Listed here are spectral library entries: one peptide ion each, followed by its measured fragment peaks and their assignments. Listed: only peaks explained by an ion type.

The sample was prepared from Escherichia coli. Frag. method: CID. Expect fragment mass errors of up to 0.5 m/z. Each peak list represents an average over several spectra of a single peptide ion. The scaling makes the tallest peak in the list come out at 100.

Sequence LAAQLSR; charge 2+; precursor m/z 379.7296
157.1 (rel. int. 14) (y1-H2O or a2)
175.2 (rel. int. 4) (y1)
185.1 (rel. int. 25) (b2)
256.2 (rel. int. 6) (b3)
262.2 (rel. int. 12) (y2)
287.8 (rel. int. 8) (y5^2)
480.3 (rel. int. 3) (b5-NH3)
497.3 (rel. int. 5) (b5)
503.3 (rel. int. 22) (y4)
504.3 (rel. int. 5) (y4 isotope)
557.3 (rel. int. 3) (y5-NH3)
574.3 (rel. int. 100) (y5)
575.3 (rel. int. 24) (y5 isotope)
584.4 (rel. int. 2) (b6)
645.4 (rel. int. 18) (y6)
646.4 (rel. int. 5) (y6 isotope)
Confidence: 0.99

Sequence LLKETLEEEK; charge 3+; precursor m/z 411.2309
129.1 (rel. int. 3) (y1-H2O)
199.1 (rel. int. 12) (a2)
227.1 (rel. int. 5) (b2)
324.1 (rel. int. 2) (y5^2)
349.8 (rel. int. 6) (b6^2)
494.3 (rel. int. 15) (y8-H2O^2)
503.3 (rel. int. 100) (y8^2)
516.2 (rel. int. 16) (y4-H2O)
534.2 (rel. int. 37) (y4)
535.2 (rel. int. 11) (y4 isotope)
559.9 (rel. int. 52) (y9^2)
567.3 (rel. int. 2) (b5-H2O)
585.3 (rel. int. 5) (b5)
698.4 (rel. int. 4) (b6)
Confidence: 0.99

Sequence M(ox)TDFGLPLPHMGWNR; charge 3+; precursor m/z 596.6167
449.4 (rel. int. 35) (y7^2)
511.2 (rel. int. 9) (b4)
532.2 (rel. int. 11) (y4)
554.4 (rel. int. 100) (y9^2)
568.4 (rel. int. 6) (b5)
611.1 (rel. int. 11) (y10^2)
639.5 (rel. int. 65) (y11^2)
663.4 (rel. int. 21) (y5)
664.4 (rel. int. 9) (y5 isotope)
681.2 (rel. int. 12) (b6)
713.1 (rel. int. 56) (y12^2)
770.6 (rel. int. 52) (y13^2)
778.6 (rel. int. 25) (b7)
820.9 (rel. int. 8) (y14^2)
897.5 (rel. int. 22) (y7)
898.4 (rel. int. 11) (y7 isotope)
Confidence: 0.99

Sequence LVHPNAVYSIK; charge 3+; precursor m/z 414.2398
185.1 (rel. int. 5) (a2)
255.8 (rel. int. 8) (y4^2)
305.2 (rel. int. 7) (y5^2)
316.7 (rel. int. 11) (b6^2)
347.3 (rel. int. 7) (y3)
350.1 (rel. int. 15) (b3)
351.0 (rel. int. 4) (b3 isotope)
366.3 (rel. int. 20) (b7^2)
446.6 (rel. int. 44) (y8^2)
447.3 (rel. int. 8) (b4)
492.3 (rel. int. 6) (y4-H2O)
505.9 (rel. int. 11) (y9-H2O^2)
510.2 (rel. int. 100) (y4)
511.3 (rel. int. 27) (y4 isotope)
514.8 (rel. int. 27) (y9^2)
564.4 (rel. int. 29) (y10^2)
609.3 (rel. int. 9) (y5)
632.3 (rel. int. 42) (b6)
633.3 (rel. int. 14) (b6 isotope)
731.3 (rel. int. 10) (b7)
Confidence: 0.99

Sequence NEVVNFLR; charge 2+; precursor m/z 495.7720
175.1 (rel. int. 3) (y1)
216.2 (rel. int. 7) (a2)
226.1 (rel. int. 11) (b2-H2O)
244.1 (rel. int. 23) (b2)
315.2 (rel. int. 3) (a3)
343.2 (rel. int. 39) (b3)
425.3 (rel. int. 3) (b4-NH3)
435.3 (rel. int. 6) (y3)
442.2 (rel. int. 11) (b4)
549.3 (rel. int. 34) (y4)
550.3 (rel. int. 6) (y4 isotope)
648.4 (rel. int. 100) (y5)
649.4 (rel. int. 17) (y5 isotope)
703.4 (rel. int. 2) (b6)
747.4 (rel. int. 79) (y6)
748.4 (rel. int. 16) (y6 isotope)
799.5 (rel. int. 2) (b7-NH3)
816.4 (rel. int. 2) (b7)
Confidence: 0.99